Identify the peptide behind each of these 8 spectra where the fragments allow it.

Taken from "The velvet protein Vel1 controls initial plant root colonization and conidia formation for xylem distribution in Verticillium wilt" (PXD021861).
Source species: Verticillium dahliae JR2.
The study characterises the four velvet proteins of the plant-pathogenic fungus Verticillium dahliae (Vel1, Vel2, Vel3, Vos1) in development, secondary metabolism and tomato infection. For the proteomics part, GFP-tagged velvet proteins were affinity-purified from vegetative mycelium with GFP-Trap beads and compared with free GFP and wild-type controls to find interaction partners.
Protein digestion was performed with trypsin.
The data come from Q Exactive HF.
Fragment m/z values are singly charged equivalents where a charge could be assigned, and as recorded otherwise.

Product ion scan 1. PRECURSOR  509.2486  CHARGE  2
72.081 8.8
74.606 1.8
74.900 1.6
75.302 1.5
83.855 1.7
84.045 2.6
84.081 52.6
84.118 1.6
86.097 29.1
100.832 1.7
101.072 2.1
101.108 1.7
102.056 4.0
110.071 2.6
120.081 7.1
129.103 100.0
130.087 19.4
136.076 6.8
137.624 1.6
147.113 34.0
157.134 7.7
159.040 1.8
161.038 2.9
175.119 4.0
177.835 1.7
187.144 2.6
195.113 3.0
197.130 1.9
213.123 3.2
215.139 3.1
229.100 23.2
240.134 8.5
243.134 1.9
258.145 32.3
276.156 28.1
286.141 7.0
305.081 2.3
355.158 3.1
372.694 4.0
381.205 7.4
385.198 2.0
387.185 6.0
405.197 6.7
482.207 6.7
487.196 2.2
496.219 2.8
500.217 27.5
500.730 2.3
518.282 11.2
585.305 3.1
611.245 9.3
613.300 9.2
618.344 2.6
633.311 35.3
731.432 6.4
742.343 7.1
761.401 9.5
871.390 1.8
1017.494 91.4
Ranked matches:
1. C(pyrocam)IKDLEEK - 0.75
2. anything else - 0.25
Marked peaks: 84.045 (Imm-E-H2O); 84.081 (Imm-K-NH3); 86.097 (Imm-L/I); 101.108 (Imm-K); 102.056 (Imm-E); 129.103 (y1-H2O); 130.087 (y1-NH3); 147.113 (y1); 215.139 (int(LE-CO)); 229.100 (a2); 243.134 (int(LE)); 258.145 (y2-H2O); 276.156 (y2); 372.694 (y6-NH3(2+)); 381.205 (y6(2+)); 387.185 (y3-H2O); 405.197 (y3); 482.207 (b4-H2O); 500.217 (b4); 500.730 (p-NH3(2+)); 518.282 (y4); 585.305 (a5); 613.300 (b5); 633.311 (y5); 742.343 (b6); 761.401 (y6); 871.390 (b7); 1017.494 (p)

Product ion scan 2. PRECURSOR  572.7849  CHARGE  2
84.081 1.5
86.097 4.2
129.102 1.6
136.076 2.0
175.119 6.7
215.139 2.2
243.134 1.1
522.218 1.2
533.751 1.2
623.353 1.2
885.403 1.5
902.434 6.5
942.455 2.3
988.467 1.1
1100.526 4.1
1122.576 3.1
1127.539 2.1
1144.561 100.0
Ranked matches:
1. LEQEIATYR with a sodium ion in place of a proton (+21.982 Da) (unlocalised) - 0.40
2. anything else - 0.60
Marked peaks: 86.097 (Imm-L/I); 136.076 (Imm-Y); 175.119 (y1); 215.139 (a2); 243.134 (b2); 522.218 (b4); 623.353 (y5); 885.403 (y7-NH3); 902.434 (y7); 1144.561 (p)

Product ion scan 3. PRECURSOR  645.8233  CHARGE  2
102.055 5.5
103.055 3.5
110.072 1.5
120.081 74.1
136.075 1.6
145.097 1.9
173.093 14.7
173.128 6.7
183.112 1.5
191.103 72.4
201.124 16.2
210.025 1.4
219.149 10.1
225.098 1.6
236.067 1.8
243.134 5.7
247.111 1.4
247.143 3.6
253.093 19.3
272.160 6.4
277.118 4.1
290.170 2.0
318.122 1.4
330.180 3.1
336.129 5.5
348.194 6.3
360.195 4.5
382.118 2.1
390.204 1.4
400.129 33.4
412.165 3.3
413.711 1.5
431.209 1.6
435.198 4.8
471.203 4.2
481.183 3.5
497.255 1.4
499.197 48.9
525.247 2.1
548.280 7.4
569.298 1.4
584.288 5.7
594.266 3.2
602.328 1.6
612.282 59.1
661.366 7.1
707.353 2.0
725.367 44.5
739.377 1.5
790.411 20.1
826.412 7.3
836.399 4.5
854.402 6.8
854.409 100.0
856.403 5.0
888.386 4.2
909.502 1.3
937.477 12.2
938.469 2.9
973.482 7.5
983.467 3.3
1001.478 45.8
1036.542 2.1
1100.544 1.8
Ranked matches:
1. DHM(ox)VLLEFVTA - 0.99
Matched intensity: 94%; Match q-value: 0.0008; Source protein: Green fluorescent protein (GFP, P42212); Cleavage: one end was not made by the enzyme
Marked peaks: 102.055 (Imm-E); 110.072 (Imm-H); 120.081 (Imm-F); 173.093 (y2-H2O); 173.128 (int(VT-CO)); 183.112 (int(VT-H2O)); 191.103 (y2); 201.124 (int(VT)); 219.149 (int(FV-CO)); 225.098 (a2); 243.134 (int(LE)); 247.111 (int(M(ox)V)); 247.143 (int(FV)); 253.093 (b2); 272.160 (y3-H2O); 277.118 (int(EF)); 290.170 (y3); 330.180 (int(FVT-H2O)); 336.129 (b3-CH4SO); 348.194 (int(FVT)); 360.195 (int(M(ox)VL)); 382.118 (b3-H2O); 390.204 (int(LEF)); 400.129 (b3); 435.198 (b4-CH4SO); 471.203 (a4); 481.183 (b4-H2O); 497.255 (int(HM(ox)VL)); 499.197 (b4); 548.280 (b5-CH4SO); 584.288 (a5); 594.266 (b5-H2O); 612.282 (b5); 661.366 (b6-CH4SO); 707.353 (b6-H2O); 725.367 (b6); 790.411 (b7-CH4SO); 826.412 (a7); 836.399 (b7-H2O); 854.409 (b7); 937.477 (b8-CH4SO); 973.482 (a8); 983.467 (b8-H2O); 1001.478 (b8); 1036.542 (b9-CH4SO); 1100.544 (b9)

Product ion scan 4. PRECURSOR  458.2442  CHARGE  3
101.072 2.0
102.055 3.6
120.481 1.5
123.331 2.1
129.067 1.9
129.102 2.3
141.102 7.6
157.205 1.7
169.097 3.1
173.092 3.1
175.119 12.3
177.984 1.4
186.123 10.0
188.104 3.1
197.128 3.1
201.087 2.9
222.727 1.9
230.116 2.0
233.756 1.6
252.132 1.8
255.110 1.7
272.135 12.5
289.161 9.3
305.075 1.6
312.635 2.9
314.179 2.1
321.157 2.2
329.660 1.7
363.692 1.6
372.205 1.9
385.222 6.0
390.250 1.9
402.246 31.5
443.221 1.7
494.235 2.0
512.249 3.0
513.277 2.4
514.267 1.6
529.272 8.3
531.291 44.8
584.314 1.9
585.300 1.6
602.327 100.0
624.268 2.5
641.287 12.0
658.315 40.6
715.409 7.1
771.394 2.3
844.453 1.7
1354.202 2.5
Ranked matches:
1. (cam)-NTKQEIAEINR - 0.75
2. anything else - 0.25
Marked peaks: 101.072 (Imm-Q); 102.055 (Imm-E); 173.092 (int(AE-CO)); 175.119 (y1); 201.087 (int(AE)); 255.110 (b2-H2O); 272.135 (y2-NH3); 289.161 (y2); 329.660 (b5(2+)); 385.222 (y3-NH3); 402.246 (y3); 512.249 (b4-NH3); 513.277 (y4-H2O); 514.267 (y4-NH3); 529.272 (b4); 531.291 (y4); 584.314 (y5-H2O); 585.300 (y5-NH3); 602.327 (y5); 641.287 (b5-NH3); 658.315 (b5); 715.409 (y6); 771.394 (b6); 844.453 (y7)

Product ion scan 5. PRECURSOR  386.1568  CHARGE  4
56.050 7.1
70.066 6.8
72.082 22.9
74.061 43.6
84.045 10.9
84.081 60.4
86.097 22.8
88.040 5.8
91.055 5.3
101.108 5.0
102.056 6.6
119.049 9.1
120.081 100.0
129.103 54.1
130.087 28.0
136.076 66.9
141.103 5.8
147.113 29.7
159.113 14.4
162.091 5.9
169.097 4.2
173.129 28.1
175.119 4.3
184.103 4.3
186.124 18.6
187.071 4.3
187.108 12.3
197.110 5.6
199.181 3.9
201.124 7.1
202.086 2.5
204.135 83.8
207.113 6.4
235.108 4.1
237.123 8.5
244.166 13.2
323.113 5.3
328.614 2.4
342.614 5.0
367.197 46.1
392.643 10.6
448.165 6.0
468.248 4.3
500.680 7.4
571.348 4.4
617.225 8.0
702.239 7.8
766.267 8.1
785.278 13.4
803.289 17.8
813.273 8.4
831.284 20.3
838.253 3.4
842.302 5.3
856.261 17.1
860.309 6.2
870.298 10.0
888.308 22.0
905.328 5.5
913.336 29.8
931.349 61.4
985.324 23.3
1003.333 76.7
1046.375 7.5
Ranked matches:
1. FSVSGEGEGDATYGK with a calcium ion in place of two protons (+37.947 Da); the site is not settled - 0.90
Source protein: Green fluorescent protein (GFP, P42212)
Marked peaks: 72.082 (Imm-V); 74.061 (y1(2+)); 84.045 (Imm-E-H2O); 84.081 (Imm-K-NH3); 88.040 (Imm-D); 101.108 (Imm-K); 102.056 (Imm-E); 120.081 (Imm-F); 129.103 (y1-H2O); 130.087 (y1-NH3); 136.076 (Imm-Y); 147.113 (y1); 184.103 (y3(2+)); 186.124 (y2-H2O); 187.071 (int(GE)); 187.108 (y2-NH3); 204.135 (y2); 207.113 (a2); 235.108 (b2); 367.197 (y3); 468.248 (y4); 702.239 (b7); 803.289 (a8); 813.273 (b8-H2O); 831.284 (b8); 860.309 (a9); 870.298 (b9-H2O); 888.308 (b9); 985.324 (b10-H2O); 1003.333 (b10); 1046.375 (y10-H2O)

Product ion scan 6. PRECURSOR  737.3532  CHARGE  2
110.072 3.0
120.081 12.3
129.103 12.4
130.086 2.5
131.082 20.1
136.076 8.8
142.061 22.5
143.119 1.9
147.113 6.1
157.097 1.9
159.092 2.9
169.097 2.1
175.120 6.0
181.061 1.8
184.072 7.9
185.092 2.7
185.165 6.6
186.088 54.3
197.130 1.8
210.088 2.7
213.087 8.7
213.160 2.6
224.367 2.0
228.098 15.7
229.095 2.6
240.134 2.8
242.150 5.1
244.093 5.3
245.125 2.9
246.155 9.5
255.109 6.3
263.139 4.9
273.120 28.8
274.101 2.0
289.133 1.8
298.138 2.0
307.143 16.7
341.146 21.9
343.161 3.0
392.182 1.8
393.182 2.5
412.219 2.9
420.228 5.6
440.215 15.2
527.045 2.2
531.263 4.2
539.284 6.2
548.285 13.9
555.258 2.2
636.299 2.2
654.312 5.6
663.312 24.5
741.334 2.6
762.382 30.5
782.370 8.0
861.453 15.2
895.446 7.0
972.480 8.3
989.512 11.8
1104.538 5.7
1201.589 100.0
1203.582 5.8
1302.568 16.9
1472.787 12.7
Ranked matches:
1. (cam)-TNPDQVVDQIC(cam)K - 0.70
2. anything else - 0.30
Marked peaks: 129.103 (y1-H2O); 130.086 (y1-NH3); 131.082 (a1); 147.113 (y1); 185.092 (int(PD-CO)); 213.087 (int(PD)); 242.150 (int(QI)); 244.093 (int(DQ)); 245.125 (a2); 255.109 (b2-H2O); 273.120 (b2); 289.133 (y2-H2O); 307.143 (y2); 341.146 (int(PDQ)); 343.161 (int(DQV)); 420.228 (y3); 440.215 (int(PDQV)); 531.263 (y4-NH3); 539.284 (int(PDQVV)); 548.285 (y4); 654.312 (int(PDQVVD)); 663.312 (y5); 762.382 (y6); 861.453 (y7); 972.480 (y8-NH3); 989.512 (y8); 1104.538 (y9); 1201.589 (y10)

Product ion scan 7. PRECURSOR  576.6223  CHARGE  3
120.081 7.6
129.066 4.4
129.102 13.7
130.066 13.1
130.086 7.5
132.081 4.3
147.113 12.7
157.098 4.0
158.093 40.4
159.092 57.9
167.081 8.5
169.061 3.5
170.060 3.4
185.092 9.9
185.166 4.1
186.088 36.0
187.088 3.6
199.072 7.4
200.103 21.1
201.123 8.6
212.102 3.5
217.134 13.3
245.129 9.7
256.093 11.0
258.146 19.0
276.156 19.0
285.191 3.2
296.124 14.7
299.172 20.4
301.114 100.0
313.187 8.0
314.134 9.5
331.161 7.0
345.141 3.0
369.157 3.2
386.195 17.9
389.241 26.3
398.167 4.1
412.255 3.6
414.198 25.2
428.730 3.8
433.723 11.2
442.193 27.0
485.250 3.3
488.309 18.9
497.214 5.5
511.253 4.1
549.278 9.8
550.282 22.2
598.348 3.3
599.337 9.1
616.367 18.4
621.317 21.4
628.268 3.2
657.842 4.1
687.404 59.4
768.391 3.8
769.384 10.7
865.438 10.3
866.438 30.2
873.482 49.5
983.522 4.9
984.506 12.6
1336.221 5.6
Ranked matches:
1. (cam)-GADIPSEQWAQVIEK - 0.70
2. anything else - 0.30
Marked peaks: 129.102 (y1-H2O); 130.066 (y2-NH3(2+)); 130.086 (y1-NH3); 147.113 (y1); 157.098 (int(PS-CO)); 158.093 (a2); 159.092 (Imm-W); 167.081 (int(PS-H2O)); 185.092 (int(PS)); 186.088 (b2); 200.103 (int(AQ)); 258.146 (y2-H2O); 276.156 (y2); 296.124 (int(PSE-H2O)); 299.172 (int(AQV)); 301.114 (b3); 314.134 (int(PSE)); 345.141 (int(SEQ)); 389.241 (y3); 412.255 (int(AQVI)); 414.198 (b4); 428.730 (y7-NH3(2+)); 442.193 (int(PSEQ)); 485.250 (int(WAQV)); 488.309 (y4); 511.253 (b5); 599.337 (y5-NH3); 616.367 (y5); 657.842 (y11(2+)); 687.404 (y6); 873.482 (y7)

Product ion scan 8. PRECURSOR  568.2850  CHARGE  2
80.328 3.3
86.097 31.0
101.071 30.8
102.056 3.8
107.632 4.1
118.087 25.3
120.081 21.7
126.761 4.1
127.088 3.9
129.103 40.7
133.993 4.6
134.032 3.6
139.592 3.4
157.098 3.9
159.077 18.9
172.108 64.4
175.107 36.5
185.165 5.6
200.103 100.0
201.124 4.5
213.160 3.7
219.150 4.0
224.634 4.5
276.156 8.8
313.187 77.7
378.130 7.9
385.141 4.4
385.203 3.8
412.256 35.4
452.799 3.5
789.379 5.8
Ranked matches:
1. (cam)-AAIVFDDATGV - 0.75
2. anything else - 0.25
Marked peaks: 86.097 (Imm-L/I); 101.071 (a1); 118.087 (y1); 120.081 (Imm-F); 157.098 (y2-H2O); 159.077 (int(TG)); 172.108 (a2); 175.107 (y2); 185.165 (int(IV-CO)); 200.103 (b2); 213.160 (int(IV)); 276.156 (y3); 313.187 (b3); 378.130 (int(FDD)); 412.256 (b4); 789.379 (b7)